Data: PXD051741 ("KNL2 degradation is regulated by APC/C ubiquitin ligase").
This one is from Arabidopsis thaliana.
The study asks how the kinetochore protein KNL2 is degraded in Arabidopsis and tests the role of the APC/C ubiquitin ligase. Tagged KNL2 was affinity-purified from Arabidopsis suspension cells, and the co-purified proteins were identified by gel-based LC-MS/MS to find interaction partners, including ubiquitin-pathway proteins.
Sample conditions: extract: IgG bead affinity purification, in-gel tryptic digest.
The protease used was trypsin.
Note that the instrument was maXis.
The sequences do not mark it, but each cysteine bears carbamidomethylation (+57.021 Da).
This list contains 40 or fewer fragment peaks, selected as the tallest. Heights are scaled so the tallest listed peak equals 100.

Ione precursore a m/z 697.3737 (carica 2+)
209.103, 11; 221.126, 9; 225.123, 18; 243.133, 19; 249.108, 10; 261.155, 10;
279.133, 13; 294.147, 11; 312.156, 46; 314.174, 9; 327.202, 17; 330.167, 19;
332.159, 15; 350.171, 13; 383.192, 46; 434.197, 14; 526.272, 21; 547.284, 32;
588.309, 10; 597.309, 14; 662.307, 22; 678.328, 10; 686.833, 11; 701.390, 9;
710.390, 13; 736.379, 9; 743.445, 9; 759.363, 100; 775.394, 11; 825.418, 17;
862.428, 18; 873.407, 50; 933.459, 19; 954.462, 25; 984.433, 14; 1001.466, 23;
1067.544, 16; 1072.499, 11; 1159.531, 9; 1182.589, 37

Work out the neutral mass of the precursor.
1392.733 Da = 2 × (m/z − 1.00728).

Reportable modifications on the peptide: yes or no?
No, there is none to report.

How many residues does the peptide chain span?
It has 13 residues.

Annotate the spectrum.
954.46 = y9 | 526.27 = y5 | 327.20 = b3 | 825.42 = y8 | 1067.54 = y10 | 597.31 = y6 | 710.39 = y7 | 261.16 = y2

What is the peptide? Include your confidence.
IVNLEDLAAGHNK - 0.99

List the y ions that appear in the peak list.
y2, y5, y6, y7, y8, y9 and y10.

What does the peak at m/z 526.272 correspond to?
Identity of m/z 526.272: y5 - the last 5 residues (AGHNK), charge 1+.